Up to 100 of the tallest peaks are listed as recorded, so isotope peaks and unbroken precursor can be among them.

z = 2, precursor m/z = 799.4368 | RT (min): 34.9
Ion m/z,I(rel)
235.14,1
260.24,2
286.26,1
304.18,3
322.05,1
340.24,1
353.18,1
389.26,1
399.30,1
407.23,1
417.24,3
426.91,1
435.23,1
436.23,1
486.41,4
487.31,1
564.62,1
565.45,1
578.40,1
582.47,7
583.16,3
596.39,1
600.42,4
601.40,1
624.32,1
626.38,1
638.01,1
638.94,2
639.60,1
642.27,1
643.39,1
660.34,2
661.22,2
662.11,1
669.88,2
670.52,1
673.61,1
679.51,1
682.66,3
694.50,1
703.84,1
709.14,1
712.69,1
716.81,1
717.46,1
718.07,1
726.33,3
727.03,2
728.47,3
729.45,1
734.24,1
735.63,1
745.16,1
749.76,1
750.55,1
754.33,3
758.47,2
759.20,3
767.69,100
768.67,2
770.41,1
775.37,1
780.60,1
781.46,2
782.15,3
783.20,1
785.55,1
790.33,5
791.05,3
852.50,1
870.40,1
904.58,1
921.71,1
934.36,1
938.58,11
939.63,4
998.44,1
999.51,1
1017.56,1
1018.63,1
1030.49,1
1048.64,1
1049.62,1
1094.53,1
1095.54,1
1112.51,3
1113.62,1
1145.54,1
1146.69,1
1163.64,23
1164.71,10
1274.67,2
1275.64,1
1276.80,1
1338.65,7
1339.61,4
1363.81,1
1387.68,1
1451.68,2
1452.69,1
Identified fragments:
* 304.18 = b3-H2O
* 417.24 = b4-H2O
* 486.41 = y4
* 487.31 = y4 isotope
* 600.42 = y5
* 601.40 = y5 isotope
* 638.94 = y11^2
* 682.66 = y12^2
* 728.47 = y6
* 729.45 = y6 isotope
* 938.58 = y8
* 939.63 = y8 isotope
* 1112.51 = b10
* 1113.62 = b10 isotope
* 1163.64 = y10
* 1164.71 = y10 isotope
* 1338.65 = b12
* 1339.61 = b12 isotope
Proposed sequence: M[+15.9949]SSLPQPIKNPEIK
Probability correct: 99%
PTMs: oxidation on M1
Molecular formula: C70H120N18O22S
Calculated monoisotopic mass: 1596.8545 Da
Mass error: +2.8 ppm
Share of listed intensity explained: 30%
From protein: aldehyde dehydrogenase (NAD(+)) (CGI_10012671, K1QNT7)
Taxon: Magallana gigas
Measured neutral mass: 1596.859 Da
Stretches of unproven order: M1-S2, P5-Q6, P7-I8, P11-E12, I13-K14

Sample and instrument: Species sampled: Magallana gigas. Recorded for this sample: material: gill mitochondria. Proteins were subjected to digestion with trypsin. Which fragmentation method? CID. Low-resolution MS/MS; allow 0.5 m/z on fragment masses.